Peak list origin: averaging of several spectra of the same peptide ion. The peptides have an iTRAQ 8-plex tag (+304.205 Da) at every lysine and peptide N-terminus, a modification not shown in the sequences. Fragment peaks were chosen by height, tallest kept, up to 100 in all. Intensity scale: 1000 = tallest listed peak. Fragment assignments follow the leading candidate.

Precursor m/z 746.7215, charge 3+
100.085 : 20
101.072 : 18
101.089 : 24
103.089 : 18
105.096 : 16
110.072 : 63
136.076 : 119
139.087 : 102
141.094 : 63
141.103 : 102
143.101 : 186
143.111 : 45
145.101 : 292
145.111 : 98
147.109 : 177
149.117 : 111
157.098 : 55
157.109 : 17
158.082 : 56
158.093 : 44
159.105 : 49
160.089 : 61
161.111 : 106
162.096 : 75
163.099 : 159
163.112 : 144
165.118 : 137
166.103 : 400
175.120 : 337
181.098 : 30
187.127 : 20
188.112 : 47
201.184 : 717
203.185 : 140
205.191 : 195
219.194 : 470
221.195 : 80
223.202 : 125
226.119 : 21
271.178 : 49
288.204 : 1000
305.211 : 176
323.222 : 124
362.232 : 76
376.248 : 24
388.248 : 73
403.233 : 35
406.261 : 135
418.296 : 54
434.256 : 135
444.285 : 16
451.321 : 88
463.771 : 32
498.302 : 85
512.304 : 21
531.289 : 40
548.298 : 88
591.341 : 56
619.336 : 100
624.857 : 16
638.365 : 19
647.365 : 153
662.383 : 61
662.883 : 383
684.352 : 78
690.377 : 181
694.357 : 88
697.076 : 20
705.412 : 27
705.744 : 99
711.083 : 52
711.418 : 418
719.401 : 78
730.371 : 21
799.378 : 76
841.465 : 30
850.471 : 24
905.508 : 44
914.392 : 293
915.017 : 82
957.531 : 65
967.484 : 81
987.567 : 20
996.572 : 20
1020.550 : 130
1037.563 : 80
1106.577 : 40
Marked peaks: 175.120 (y1) | 288.204 (y2) | 403.233 (y3) | 531.289 (y4) | 694.357 (y5) | 662.883 (y8²⁺) | 406.261 (b1) | 684.352 (b3) | 799.378 (b4) | 157.109 (y1-H2O) | 158.093 (y1-NH3) | 271.178 (y2-NH3) | 967.484 (b11-NH3²⁺) | 1037.563 (int. PTKYQD) | 101.072 (Imm-Q) | 136.076 (Imm-Y) | 305.211 (intact tag)
Interpretation: TYDDDPTKYQDLR
How sure: near certain
Runners-up: none
Chemical formula: C84[13C]14H152N24[15N]2O33; Protein match: L-cystine-binding protein TcyJ (tcyJ, P0AEM9); Residues: 175-187; Order not shown by the fragments: Y2-D3, P6-K8

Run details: The sample was taken from Escherichia coli. Fragmentation was done with HCD.